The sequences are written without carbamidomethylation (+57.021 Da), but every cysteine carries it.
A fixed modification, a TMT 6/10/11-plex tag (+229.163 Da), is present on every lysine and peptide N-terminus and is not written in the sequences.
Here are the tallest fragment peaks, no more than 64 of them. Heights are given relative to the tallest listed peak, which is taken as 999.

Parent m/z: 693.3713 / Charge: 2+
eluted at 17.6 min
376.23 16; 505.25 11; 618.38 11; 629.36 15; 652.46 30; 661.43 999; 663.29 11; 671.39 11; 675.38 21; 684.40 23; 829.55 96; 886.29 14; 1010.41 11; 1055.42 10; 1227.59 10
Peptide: TSSASAM[Oxidation]EK - good, 90%
Molecular formula: C51[13C]8H102N12[15N]2O21S
Intensity explained: 7%
Cleavages seen: 3 of 8
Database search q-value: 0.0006
Taxon: Mus musculus
Observed mass: 1384.728 Da
Order not shown by the fragments: T1-S5, M7-E8
Peaks accounted for: {"376.23": "y1", "652.46": "y3", "663.29": "b5", "684.40": "precursor-H2O++", "1010.41": "b8"}

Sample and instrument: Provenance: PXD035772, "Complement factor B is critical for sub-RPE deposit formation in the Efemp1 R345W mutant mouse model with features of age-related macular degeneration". In terms of species, the sample is from Mus musculus. Proteins were digested with trypsin. Acquisition: CID on Orbitrap Fusion Lumos. The fragment scans are low resolution (about ±0.5 m/z).